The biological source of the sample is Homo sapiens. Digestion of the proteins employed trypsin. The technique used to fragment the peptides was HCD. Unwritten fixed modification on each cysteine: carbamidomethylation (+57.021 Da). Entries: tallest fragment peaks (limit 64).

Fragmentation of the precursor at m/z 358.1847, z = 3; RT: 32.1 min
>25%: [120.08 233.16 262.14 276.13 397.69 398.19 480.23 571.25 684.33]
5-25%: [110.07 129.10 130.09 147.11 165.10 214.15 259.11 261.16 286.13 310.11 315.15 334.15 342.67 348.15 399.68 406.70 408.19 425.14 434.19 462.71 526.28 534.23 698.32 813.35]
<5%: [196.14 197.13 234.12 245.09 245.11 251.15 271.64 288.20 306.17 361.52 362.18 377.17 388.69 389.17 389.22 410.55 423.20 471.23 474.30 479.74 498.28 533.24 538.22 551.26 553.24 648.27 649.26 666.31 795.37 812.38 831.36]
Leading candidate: LFQIHGN[Deamidated]DK
Chance of being right: 0.99
Modifications: deamidation on N7
Chemical formula: C48H73N13O15
Monoisotopic mass: 1071.5349 Da
Precursor mass error: -2.5 ppm
Protein: Advillin (AVIL, O75366)
Taxon: Homo sapiens
Measured neutral mass: 1071.532 Da
Order taken from the database: none
Identified fragments: {"y1": 147.11, "y2": 262.14, "y3": 377.17, "y4": 434.19, "y5": 571.25, "y5^2": 286.13, "y6": 684.33, "y6^2": 342.67, "y7": 812.38, "y7^2": 406.70, "y8^2": 480.23, "b2": 261.16, "b3": 389.22, "y1-18": 129.10, "y1-17": 130.09, "y2-17": 245.11, "y5-18": 553.24, "y7-17": 795.37, "y7-17^2": 398.19, "y8-18^2": 471.23, "b7-17^2": 397.69, "a2": 233.16, "int. IH": 251.15, "int. FQ": 276.13, "int. HGN[Deamidated]": 310.11, "int. IHGN[Deamidated]": 423.20, "int. HGN[Deamidated]D": 425.14, "int. FQIH": 526.28, "immonium H": 110.07, "immonium F": 120.08}